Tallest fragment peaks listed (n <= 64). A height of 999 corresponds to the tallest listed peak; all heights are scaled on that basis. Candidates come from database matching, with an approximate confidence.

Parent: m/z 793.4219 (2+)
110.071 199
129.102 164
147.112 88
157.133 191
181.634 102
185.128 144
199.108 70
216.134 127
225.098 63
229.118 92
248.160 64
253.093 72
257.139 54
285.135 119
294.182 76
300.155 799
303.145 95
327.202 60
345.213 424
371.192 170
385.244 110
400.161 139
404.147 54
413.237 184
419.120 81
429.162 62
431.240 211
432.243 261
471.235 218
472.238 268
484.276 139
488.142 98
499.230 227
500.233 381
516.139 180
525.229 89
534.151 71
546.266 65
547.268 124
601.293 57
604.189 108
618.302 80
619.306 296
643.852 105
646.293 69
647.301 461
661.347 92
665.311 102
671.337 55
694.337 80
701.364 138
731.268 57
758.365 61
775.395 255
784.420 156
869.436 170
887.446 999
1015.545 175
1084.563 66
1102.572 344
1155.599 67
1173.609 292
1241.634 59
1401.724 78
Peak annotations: 147.112 y1; 248.160 y2; 345.213 y3; 661.347 y7; 887.446 y9; 1015.545 y10; 1102.572 y11; 1173.609 y12; 643.852 y13++; 1401.724 y14; 701.364 y14++; 185.128 b2; 300.155 b3; 413.237 b4; 484.276 b5; 1241.634 b13; 129.102 y1-H2O; 327.202 y3-H2O; 869.436 y9-H2O; 1084.563 y11-H2O; 1155.599 y12-H2O; 157.133 a2; 385.244 a4; 784.420 prec-H2O++; 199.108 TP internal; 216.134 SK internal; 229.118 LD internal
Proposed peptide: ALDLASKPEGTGTPTK
How sure: 99%
Molecular formula: C68H116N18O25
Backbone bonds with an ion: 10 of 15
Precursor neutral mass: 1584.829 Da

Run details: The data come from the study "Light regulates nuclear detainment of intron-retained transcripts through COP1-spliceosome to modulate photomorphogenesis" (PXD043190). In terms of species, the sample is from Arabidopsis thaliana. Experimental condition: genotype: DCS2 overexpression (YFP tag); treatment: immunoprecipitation bait DCS2 (YFP tag). The protease used was trypsin. The fragmentation method was HCD, and the measurements were made on Orbitrap Fusion.